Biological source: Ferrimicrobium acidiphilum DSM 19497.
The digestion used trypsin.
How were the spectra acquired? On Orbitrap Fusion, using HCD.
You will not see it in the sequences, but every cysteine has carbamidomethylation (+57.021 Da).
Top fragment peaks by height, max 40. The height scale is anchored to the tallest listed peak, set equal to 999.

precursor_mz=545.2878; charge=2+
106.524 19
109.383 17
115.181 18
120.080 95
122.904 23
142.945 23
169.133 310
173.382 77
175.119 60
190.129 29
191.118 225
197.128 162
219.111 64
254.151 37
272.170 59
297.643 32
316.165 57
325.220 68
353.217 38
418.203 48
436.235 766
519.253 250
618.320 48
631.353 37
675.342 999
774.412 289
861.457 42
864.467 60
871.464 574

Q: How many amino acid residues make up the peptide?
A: A total of 11 residues.

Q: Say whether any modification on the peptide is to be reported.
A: No, none.

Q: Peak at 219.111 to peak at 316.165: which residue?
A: Taking the difference yields 97.054, in agreement with proline (P), residue mass 97.053.

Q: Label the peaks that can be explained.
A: 175.119: y1 +R; 418.203: y4 +AGD; 519.253: y5 +T; 618.320: y6 +V; 675.342: y7 +G; 774.412: y8 +V; 871.464: y9 +P; 436.235: y9++; 219.111: b2 +AF; 316.165: b3 +P; 191.118: a2; 169.133: internal-PV-CO; 197.128: internal-PV; 254.151: internal-PVG; 353.217: internal-PVGV; 120.080: Imm-F

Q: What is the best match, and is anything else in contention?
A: AFPVGVTAGDR
Confidence: very strong

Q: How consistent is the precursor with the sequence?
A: The m/z should be 545.2880 in theory, so the error is -0.4 ppm.